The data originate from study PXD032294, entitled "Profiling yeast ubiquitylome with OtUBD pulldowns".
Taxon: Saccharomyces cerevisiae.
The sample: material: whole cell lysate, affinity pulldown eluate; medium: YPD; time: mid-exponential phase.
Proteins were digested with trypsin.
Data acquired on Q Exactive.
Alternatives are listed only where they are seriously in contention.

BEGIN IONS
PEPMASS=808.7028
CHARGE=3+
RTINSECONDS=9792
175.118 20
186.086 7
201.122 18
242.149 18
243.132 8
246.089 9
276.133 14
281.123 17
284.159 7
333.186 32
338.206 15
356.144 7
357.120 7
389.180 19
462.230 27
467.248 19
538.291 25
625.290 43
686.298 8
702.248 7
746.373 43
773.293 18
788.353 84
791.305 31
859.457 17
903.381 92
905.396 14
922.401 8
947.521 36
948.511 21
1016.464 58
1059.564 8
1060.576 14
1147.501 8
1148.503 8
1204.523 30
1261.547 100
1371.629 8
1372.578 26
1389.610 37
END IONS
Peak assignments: y1 +R at 175.118, y3 +GT at 333.186, y4 +E at 462.230, y5 +Y at 625.290, y6 +Y at 788.353, y7 +D at 903.381, y8 +L at 1016.464, y9 +M at 1147.501, y10 +G at 1204.523, y11 +G at 1261.547, y12 +Q at 1389.610, b9 at 922.401, y12-NH3 at 1372.578, y12-H2O 2+ at 686.298, b3-H2O at 284.159, b8-H2O at 791.305, internal-QG at 186.086, internal-SI at 201.122, internal-IQ at 242.149, internal-GGM at 246.089, y9 isotope at 1148.503
Proposed peptides:
  TSIC(mmts)DATALIQGGMLDYYEGTR (confident, 99%)
Chemical formula: C102H162N26O36S3
Calculated monoisotopic mass: 2423.0807 Da
Error: +2.4 ppm
Share of listed intensity explained: 68%
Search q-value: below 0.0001
Taxon: Saccharomyces cerevisiae
Observed mass: 2423.087 Da
Order taken from the database: T1-L9, G20-T21